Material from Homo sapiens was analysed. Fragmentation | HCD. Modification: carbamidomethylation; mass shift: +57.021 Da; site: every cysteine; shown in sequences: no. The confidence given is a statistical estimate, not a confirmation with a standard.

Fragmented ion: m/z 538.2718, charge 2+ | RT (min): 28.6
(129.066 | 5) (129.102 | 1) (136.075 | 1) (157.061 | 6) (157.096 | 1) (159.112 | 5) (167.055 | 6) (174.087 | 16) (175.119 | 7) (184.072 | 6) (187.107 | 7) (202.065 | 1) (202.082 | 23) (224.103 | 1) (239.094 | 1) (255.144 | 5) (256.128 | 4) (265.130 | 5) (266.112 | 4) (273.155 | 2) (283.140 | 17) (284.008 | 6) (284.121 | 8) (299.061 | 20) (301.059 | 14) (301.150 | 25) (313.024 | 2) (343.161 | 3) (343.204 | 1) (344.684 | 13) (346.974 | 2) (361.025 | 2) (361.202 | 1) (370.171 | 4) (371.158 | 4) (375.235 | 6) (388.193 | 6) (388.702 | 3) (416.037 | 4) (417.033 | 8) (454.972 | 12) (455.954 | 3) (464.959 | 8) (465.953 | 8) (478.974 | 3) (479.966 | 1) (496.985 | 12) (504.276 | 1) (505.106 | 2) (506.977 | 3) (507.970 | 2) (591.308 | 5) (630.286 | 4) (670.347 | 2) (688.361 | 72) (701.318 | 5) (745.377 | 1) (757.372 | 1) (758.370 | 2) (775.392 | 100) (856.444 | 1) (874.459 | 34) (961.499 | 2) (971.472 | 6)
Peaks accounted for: {"y1": 175.12, "y3": 375.24, "y4": 504.28, "y5": 591.31, "y6": 688.36, "y6++": 344.68, "y7": 775.39, "y8": 874.46, "y9": 961.50, "b2": 202.08, "b3": 301.15, "y6-H2O": 670.35, "y7-NH3": 758.37, "y8-H2O": 856.44, "b2-H2O": 184.07, "b3-H2O": 283.14, "b3-NH3": 284.12, "b4-H2O": 370.17, "b4-NH3": 371.16, "a2": 174.09, "a3": 273.16, "int. SV-CO": 159.11, "int. SV": 187.11}
Rank 1: NSVSPSESLR
Estimated confidence: very strong, 99%
Mods: none
Molecular formula: C43H74N14O18
Calculated monoisotopic mass: 1074.5306 Da
Share of listed intensity explained: 66%
Bond coverage: 8 of 9
Protein: Transducin-like enhancer protein 3 (TLE3, Q04726)
Position in protein: 200-209
Observed mass: 1074.529 Da
Order not shown by the fragments: S8-L9